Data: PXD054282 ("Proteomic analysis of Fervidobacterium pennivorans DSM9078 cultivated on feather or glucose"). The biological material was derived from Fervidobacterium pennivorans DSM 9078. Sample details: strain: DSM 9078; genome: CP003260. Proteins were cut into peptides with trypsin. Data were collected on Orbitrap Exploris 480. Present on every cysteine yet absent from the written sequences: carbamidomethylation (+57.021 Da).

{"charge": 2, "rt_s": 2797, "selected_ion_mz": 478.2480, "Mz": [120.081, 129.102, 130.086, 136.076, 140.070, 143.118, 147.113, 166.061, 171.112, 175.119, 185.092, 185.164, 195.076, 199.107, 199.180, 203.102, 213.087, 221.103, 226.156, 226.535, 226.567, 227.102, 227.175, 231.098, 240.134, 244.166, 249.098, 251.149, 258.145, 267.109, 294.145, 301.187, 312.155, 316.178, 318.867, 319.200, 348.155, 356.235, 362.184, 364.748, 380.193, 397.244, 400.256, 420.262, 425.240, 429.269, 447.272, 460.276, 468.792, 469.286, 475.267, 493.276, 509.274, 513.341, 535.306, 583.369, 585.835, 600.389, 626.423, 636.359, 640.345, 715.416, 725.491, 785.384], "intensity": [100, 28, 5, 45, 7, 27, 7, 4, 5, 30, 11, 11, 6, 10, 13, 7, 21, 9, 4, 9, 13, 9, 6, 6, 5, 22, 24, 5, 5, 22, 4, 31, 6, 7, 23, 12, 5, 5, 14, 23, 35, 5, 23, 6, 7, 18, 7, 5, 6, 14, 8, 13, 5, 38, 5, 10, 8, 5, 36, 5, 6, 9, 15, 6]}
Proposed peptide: GIFEAYQK, 80% / anything else, 20%
Peak identities: 147.113: y1+; 509.274: y4+; 785.384: y6+; 171.112: b2+; 129.102: y1-H2O+; 130.086: y1-NH3+; 258.145: y2-NH3+; 143.118: a2+; 348.155: internal FEA; 120.081: imm(F); 136.076: imm(Y)
Probable co-eluting peptide: ETVIIVGPK, charge 2, m/z 478.29; its peaks: 231.098: b2+; 244.166: y2+; 301.187: y3+; 400.256: y4+; 513.341: y5+; 626.423: y6+; 725.491: y7+